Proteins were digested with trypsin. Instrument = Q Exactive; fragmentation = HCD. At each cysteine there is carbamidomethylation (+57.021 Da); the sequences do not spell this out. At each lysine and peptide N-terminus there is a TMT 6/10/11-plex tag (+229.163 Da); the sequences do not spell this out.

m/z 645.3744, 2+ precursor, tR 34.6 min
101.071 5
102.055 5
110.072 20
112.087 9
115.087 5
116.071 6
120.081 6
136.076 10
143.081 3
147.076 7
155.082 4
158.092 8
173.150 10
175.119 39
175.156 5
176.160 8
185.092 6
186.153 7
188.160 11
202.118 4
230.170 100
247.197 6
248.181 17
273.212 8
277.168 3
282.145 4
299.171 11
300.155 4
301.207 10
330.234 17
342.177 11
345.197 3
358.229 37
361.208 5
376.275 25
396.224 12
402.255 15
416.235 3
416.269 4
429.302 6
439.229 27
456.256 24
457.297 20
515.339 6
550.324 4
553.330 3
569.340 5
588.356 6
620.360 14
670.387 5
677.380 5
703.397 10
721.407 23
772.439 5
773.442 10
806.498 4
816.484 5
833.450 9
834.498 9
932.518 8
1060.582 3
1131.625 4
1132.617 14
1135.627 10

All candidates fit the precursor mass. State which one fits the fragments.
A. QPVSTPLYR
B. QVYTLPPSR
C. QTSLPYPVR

Candidate B: QVYTLPPSR.

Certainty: 0.99
Labelled peaks:
101.071  Q immonium
112.087  R-17 immonium
136.076  Y immonium
158.092  y1-17
175.119  y1
185.092  internal PS
230.170  intact tag
282.145  internal PPS
330.234  a1
342.177  y3-17
358.229  b1
429.302  a2
439.229  y4-17
456.256  y4
457.297  b2
569.340  y5
620.360  b3
670.387  y6
703.397  b4-18
721.407  b4
806.498  a5
816.484  b5-18
833.450  y7
834.498  b5
932.518  y8